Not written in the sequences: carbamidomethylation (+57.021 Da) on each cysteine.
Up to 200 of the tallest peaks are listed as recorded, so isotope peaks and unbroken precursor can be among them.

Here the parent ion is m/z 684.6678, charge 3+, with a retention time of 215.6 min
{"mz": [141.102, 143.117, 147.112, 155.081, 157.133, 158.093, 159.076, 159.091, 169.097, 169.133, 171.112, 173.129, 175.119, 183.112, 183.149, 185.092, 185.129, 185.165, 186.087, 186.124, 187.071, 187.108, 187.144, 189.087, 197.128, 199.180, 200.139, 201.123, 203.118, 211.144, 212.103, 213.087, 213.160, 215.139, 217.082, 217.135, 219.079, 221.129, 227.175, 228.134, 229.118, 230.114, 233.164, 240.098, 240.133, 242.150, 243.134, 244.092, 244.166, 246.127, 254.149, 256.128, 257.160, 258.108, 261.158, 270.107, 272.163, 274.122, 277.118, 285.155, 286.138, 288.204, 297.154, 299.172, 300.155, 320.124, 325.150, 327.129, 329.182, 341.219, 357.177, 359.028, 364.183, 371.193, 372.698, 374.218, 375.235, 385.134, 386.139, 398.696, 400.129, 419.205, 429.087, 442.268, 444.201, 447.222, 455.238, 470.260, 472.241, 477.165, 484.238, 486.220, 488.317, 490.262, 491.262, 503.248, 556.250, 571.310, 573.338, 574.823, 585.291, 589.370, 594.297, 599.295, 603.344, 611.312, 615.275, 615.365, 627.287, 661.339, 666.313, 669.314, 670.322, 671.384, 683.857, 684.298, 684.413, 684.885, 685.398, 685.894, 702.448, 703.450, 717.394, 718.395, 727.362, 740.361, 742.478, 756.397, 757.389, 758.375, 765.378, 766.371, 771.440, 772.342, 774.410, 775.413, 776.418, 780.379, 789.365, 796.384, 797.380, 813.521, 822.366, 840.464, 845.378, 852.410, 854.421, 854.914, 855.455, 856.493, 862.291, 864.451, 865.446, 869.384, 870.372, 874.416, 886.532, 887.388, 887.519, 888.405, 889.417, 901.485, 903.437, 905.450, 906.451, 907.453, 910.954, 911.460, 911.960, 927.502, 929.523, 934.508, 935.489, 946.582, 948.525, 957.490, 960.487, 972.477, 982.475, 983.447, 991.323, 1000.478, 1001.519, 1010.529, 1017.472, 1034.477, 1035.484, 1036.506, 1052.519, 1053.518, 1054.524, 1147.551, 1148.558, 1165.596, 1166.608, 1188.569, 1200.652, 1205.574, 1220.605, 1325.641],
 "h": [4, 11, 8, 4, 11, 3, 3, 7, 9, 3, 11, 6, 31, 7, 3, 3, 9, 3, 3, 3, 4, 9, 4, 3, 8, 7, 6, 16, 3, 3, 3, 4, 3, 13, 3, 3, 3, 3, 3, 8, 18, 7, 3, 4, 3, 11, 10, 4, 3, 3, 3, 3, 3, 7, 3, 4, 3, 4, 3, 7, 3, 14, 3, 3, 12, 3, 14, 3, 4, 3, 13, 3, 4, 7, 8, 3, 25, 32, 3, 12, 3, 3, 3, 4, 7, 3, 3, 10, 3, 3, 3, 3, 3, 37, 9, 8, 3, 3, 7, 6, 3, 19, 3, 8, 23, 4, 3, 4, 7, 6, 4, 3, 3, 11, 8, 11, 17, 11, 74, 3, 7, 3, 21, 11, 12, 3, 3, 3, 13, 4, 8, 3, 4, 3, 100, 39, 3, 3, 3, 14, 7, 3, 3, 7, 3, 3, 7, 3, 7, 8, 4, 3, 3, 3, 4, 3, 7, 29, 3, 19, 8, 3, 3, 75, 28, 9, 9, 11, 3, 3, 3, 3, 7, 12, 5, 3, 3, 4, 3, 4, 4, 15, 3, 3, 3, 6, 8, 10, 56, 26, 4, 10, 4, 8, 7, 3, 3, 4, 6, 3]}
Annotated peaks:
143.117 internal GL-CO
158.093 y1-NH3
159.076 internal DA-CO
171.112 internal GL
175.119 y1
187.071 internal DA
200.139 internal NL-CO
201.123 a2
215.139 internal LE-CO
228.134 internal NL
229.118 b2
230.114 internal EQ-CO
233.164 internal LF-CO
240.098 internal EQ-H2O
242.150 internal AGL
243.134 internal LE
244.092 internal DAG
246.127 internal CL-CO
258.108 internal EQ
261.158 internal LF
272.163 a3
274.122 internal CL
285.155 internal GNL
288.204 y2
300.155 b3
329.182 a4
357.177 b4
371.193 internal LEQ
375.235 y3
442.268 a5
470.260 b5
490.262 y4
491.262 y4 M+1
603.344 y5
717.394 y6
718.395 y6 M+1
727.362 b7
756.397 y7-H2O
757.389 y7-NH3
774.410 y7
775.413 y7 M+1
776.418 y7 M+2
869.384 b8-H2O
870.372 b8-NH3
887.388 b8
903.437 y16-H2O^2
905.450 y8
906.451 y8 M+1
907.453 y8 M+2
972.477 a9
983.447 b9-NH3
1000.478 b9
1035.484 y9-NH3
1052.519 y9
1053.518 y9 M+1
1054.524 y9 M+2
1147.551 b10
1148.558 b10 M+1
1165.596 y10
1166.608 y10 M+1
1325.641 y11
Proposed peptide: IDAGLEQCLFMGNLDSLR (99%)
Formula: C87H142N24O29S2
Monoisotopic mass: 2050.9816 Da
Error: -0.0 ppm
Backbone bonds with an ion: 15 of 17
Measured neutral mass: 2050.982 Da

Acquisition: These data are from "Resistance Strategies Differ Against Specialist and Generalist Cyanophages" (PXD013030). Sample conditions: organism: Synechococcus; treatment: uninfected. Digestion: trypsin. MS2 spectra: HCD, acquired on Q Exactive.